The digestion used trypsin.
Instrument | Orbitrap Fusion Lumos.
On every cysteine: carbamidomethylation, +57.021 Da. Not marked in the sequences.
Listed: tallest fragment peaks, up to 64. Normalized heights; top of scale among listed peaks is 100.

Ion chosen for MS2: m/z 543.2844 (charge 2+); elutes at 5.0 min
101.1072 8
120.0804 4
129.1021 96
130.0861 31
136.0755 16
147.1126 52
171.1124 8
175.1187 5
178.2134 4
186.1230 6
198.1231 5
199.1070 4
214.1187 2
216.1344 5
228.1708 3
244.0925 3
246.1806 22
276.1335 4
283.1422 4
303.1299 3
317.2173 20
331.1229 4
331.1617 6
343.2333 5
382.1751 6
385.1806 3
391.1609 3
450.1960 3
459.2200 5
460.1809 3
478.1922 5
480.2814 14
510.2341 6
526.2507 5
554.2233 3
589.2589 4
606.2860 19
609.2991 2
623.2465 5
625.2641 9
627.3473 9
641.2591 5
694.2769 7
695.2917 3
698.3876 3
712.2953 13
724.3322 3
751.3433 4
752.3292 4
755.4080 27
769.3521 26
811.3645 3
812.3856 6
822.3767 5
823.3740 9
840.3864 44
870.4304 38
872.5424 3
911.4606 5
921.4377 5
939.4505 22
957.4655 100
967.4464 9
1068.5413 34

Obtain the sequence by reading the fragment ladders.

With a charge of 2+, the precursor at m/z 543.2844 amounts to 1084.554 Da as a neutral molecule.

Take water plus a proton (19.018) as the start and read the y series from the C-terminus:
y1 147.1126: +128.0948 = K
y2 246.1806: +99.0680 = V
y3 317.2173: +71.0367 = A
y4 480.2814: +163.0641 = Y
y5 627.3473: +147.0659 = F
y6 698.3876: +71.0403 = A
y7 755.4080: +57.0204 = G
y8 870.4304: +115.0224 = D
y9 957.4655: +87.0351 = S
Delta mass, final y ion to intact peptide (MH+): 128.10 = K

b series, N-terminal end first, starting from the mass of a proton (1.007):
b2 216.1344: +215.1271 = possibly K + S
b3 331.1617: +115.0273 = D
b ion 459.2200: +128.0583 = possibly Q, or A + G
b ion 606.2860: +147.0660 = F
b ion 769.3521: +163.0661 = Y
b ion 840.3864: +71.0343 = A
b ion 939.4505: +99.0641 = V
MH+ less water exceeds the last b ion by 128.10, corresponding to K

KSDGAFYAVK matches; calculated mass 1084.555 Da.

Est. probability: 0.99
Fragment assignments: 147.1126 is y1; 246.1806 is y2; 317.2173 is y3; 480.2814 is y4; 627.3473 is y5; 698.3876 is y6; 755.4080 is y7; 870.4304 is y8; 957.4655 is y9; 216.1344 is b2; 331.1617 is b3; 459.2200 is b5; 606.2860 is b6; 769.3521 is b7; 385.1806 is b7++; 840.3864 is b8; 939.4505 is b9; 129.1021 is y1-H2O; 130.0861 is y1-NH3; 228.1708 is y2-H2O; 198.1231 is b2-H2O; 199.1070 is b2-NH3; 589.2589 is b6-NH3; 751.3433 is b7-H2O; 752.3292 is b7-NH3; 822.3767 is b8-H2O; 921.4377 is b9-H2O; 101.1072 is a1; 911.4606 is a9; 171.1124 is int. AV; 244.0925 is int. DGA; 276.1335 is int. GAF; 331.1229 is int. SDGA; 382.1751 is int. AFY; 391.1609 is int. DGAF; 120.0804 is immonium F; 136.0755 is immonium Y